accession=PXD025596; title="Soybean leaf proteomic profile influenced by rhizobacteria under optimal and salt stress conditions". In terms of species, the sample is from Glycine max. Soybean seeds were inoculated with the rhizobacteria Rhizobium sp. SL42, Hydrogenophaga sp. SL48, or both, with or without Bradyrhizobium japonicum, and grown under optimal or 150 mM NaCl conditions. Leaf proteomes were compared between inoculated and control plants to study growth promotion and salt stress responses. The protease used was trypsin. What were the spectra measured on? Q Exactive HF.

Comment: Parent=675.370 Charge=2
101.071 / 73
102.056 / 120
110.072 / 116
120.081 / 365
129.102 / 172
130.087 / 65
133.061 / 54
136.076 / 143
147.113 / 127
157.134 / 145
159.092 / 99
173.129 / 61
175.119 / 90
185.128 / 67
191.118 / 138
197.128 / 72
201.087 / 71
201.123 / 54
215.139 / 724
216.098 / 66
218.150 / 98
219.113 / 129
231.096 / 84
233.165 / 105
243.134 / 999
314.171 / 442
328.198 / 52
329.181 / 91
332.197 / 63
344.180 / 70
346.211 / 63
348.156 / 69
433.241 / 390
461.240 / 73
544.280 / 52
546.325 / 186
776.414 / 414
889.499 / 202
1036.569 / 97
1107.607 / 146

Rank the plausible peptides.
1. LEAFITEISQAK	high

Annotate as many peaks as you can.
101.071 immonium Q, 102.056 immonium E, 120.081 immonium F, 129.102 y1-H2O, 130.087 y1-NH3, 147.113 y1, 191.118 internal AF-CO, 201.087 internal EA, 201.123 y2-NH3, 215.139 a2, 216.098 internal SQ, 218.150 y2, 219.113 internal AF, 231.096 internal TE, 243.134 b2, 314.171 b3, 328.198 y3-H2O, 329.181 y3-NH3, 332.197 internal AFI, 344.180 internal ITE, 346.211 y3, 348.156 internal EAF, 433.241 y4, 461.240 b4, 546.325 y5, 776.414 y7, 889.499 y8, 1036.569 y9, 1107.607 y10

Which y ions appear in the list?
y1, y2, y3, y4, y5, y7, y8, y9 and y10.

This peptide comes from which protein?
Aldehyde dehydrogenase (ALDH3I1, I1KNX5), residues 122 to 133.